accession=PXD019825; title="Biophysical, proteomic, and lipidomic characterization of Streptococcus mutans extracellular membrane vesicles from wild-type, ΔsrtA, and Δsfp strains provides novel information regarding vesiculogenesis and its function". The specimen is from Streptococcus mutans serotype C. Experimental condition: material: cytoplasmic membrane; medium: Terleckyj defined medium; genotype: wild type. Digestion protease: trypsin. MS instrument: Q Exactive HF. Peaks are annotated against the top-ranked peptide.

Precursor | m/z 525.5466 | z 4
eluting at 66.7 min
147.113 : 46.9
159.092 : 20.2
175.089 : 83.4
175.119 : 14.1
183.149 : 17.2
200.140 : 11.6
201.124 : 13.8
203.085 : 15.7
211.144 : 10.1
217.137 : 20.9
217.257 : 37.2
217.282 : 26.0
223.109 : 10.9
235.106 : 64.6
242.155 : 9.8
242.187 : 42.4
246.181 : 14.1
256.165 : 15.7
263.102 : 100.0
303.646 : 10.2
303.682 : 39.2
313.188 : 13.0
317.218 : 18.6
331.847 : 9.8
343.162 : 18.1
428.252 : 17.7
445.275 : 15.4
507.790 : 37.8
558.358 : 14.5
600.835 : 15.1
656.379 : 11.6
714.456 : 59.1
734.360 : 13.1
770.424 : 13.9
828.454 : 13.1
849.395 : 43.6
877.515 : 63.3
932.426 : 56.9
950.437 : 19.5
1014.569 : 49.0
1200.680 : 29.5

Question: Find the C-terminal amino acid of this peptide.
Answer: Lysine, written K.

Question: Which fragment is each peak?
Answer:
y1 147.113
a2 175.089
int. LS 201.124
b2 203.085
int. LK 242.187
y2 246.181
int. IQA 313.188
y3 317.218
int. VEN 343.162
y4-NH3 428.252
y4 445.275
y9++ 507.790
y5 558.358
y11++ 600.835
y7 714.456
y14-NH3++ 770.424
y15++ 828.454
y8 877.515
y9 1014.569
y11 1200.680

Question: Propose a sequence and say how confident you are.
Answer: AMLKVENLSVHYGVIQAVK [0.99]